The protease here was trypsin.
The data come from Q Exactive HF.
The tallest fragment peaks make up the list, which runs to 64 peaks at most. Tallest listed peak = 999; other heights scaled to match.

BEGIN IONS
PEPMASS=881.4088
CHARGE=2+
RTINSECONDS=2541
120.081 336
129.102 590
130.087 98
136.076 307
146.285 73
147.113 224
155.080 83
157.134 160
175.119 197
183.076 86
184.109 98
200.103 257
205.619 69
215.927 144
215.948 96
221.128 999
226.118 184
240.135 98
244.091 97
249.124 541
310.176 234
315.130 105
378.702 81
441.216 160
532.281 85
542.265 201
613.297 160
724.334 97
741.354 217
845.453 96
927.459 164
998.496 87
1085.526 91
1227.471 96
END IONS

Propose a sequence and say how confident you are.
TFAQDNSASVQATMYK 0.99

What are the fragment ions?
120.081: imm F
129.102: y1-H2O
130.087: y1-NH3
136.076: imm Y
147.113: y1
200.103: internal AQ
221.128: a2
244.091: internal QD
249.124: b2
310.176: y2
315.130: internal AQD
441.216: y3
542.265: y4
613.297: y5
724.334: y6-NH3
741.354: y6
927.459: y8
998.496: y9
1085.526: y10

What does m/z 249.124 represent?
That peak, m/z 249.124, is b2: the first 2 residues (TF), charge 1+.

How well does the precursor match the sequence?
Theoretical m/z 881.4093; mass error -0.5 ppm.